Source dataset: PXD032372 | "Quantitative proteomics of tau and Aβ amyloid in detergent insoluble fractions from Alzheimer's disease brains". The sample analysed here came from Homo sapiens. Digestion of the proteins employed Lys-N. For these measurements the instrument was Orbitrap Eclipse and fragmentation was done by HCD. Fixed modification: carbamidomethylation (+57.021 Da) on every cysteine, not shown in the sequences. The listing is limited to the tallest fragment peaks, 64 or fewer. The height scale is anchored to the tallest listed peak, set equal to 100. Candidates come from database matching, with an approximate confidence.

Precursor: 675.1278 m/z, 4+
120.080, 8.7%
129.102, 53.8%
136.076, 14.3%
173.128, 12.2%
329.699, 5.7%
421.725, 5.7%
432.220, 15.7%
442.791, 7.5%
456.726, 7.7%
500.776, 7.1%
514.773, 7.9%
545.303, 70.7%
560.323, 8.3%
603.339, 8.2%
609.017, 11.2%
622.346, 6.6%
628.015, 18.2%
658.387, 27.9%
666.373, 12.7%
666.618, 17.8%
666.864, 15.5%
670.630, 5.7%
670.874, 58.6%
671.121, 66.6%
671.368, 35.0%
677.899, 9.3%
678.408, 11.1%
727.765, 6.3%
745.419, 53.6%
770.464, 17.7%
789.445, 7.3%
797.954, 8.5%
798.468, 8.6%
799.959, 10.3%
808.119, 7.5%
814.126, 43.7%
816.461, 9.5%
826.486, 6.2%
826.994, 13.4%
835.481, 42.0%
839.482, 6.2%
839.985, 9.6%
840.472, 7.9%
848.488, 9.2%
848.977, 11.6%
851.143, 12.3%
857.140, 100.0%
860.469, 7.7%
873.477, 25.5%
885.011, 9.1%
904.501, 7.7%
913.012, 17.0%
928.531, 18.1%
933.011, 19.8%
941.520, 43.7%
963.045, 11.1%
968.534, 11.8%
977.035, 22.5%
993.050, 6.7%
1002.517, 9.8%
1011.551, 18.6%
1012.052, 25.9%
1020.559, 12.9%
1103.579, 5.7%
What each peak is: 432.220 (y3); 545.303 (y4); 658.387 (y5); 329.699 (y5^2); 745.419 (y6); 816.461 (y7); 873.477 (y8); 1002.517 (y9); 1103.579 (y10); 799.959 (y14^2); 835.481 (y15^2); 885.011 (y16^2); 928.531 (y17^2); 993.050 (y18^2); 814.126 (y22^3); 857.140 (y23^3); 421.725 (b7^2); 514.773 (b9^2); 797.954 (b14^2); 848.488 (b15^2); 913.012 (b16^2); 609.017 (b16^3); 941.520 (b17^2); 628.015 (b17^3); 977.035 (b18^2); 1020.559 (b19^2); 808.119 (b22^3); 826.486 (y15-18^2); 456.726 (b8-17^2); 789.445 (b14-17^2); 839.482 (b15-18^2); 839.985 (b15-17^2); 904.501 (b16-17^2); 933.011 (b17-17^2); 968.534 (b18-17^2); 1011.551 (b19-18^2); 1012.052 (b19-17^2); 670.630 (precursor-18^4); 670.874 (precursor-17^4); 671.121 (precursor-17^4 13C); 671.368 (precursor-17^4 13C2)
Call: KEGRLEESVALRIITEGASILRQE
Confidence: secure
Share of listed intensity explained: 76%
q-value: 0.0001
Source protein: Protein phosphatase 3 catalytic subunit alpha (PPP3CA, Q08209)
Residues: 52-75
Protein's organism: Homo sapiens
Neutral mass: 2696.482 Da
Residues whose order the peaks leave open: G3-E6, L11-I14, Q23-E24